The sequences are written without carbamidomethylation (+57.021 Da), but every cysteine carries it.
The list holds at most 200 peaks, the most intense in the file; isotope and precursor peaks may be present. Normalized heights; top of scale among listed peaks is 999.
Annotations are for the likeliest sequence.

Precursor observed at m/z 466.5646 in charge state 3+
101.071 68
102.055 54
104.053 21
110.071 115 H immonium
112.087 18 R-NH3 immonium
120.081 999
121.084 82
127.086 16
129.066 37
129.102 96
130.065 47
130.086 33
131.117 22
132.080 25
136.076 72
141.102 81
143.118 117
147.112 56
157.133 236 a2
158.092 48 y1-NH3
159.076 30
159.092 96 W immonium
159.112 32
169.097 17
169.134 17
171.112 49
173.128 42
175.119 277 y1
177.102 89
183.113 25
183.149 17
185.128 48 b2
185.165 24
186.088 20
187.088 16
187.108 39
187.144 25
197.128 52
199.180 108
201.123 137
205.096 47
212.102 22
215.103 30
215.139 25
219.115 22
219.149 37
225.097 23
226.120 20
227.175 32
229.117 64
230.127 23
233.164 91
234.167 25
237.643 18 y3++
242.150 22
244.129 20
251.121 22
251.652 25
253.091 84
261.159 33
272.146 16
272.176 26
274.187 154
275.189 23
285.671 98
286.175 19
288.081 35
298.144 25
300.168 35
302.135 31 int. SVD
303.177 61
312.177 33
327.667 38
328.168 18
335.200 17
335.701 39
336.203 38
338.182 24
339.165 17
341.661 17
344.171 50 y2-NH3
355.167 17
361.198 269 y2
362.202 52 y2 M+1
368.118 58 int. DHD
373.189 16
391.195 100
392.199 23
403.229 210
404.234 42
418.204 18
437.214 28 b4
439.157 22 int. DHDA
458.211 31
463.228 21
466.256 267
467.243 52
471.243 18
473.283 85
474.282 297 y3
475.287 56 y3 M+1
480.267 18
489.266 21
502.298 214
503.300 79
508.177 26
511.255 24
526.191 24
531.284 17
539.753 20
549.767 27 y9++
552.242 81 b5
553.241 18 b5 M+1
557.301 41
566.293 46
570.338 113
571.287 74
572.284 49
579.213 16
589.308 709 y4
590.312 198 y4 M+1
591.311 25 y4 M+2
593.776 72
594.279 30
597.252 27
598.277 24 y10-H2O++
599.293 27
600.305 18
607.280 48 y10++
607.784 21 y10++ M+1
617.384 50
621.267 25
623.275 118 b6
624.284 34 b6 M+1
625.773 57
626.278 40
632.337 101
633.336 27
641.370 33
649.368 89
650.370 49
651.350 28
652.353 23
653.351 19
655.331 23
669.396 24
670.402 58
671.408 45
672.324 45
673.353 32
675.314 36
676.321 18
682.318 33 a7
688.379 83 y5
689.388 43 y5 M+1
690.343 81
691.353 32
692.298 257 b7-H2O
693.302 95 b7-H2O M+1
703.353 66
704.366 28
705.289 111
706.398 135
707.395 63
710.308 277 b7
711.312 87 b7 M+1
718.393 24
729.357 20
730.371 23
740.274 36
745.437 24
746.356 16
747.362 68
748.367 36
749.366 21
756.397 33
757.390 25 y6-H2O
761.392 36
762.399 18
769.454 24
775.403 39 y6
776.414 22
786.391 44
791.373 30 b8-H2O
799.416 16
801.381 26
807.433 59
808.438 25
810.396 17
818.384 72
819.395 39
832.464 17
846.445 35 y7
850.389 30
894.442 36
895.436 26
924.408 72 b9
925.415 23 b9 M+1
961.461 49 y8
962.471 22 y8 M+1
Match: AIDHDASVDLWR, probability 0.99
Modifications: none | Formula: C61H92N18O20 | Share of listed intensity explained: 34% | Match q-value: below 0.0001
Another precursor seems to contribute: KDFPTTGFVEVR (3+, m/z 465.91): b2 244.129, y2 274.187, b3 391.195, y3 403.229, y4 502.298, y5 649.368, b6 690.343, b7 747.362, y7 807.433

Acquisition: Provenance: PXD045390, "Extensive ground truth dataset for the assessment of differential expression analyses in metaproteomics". Peptides were produced with trypsin as the protease. Instrument: Orbitrap Exploris 480; fragmentation: HCD.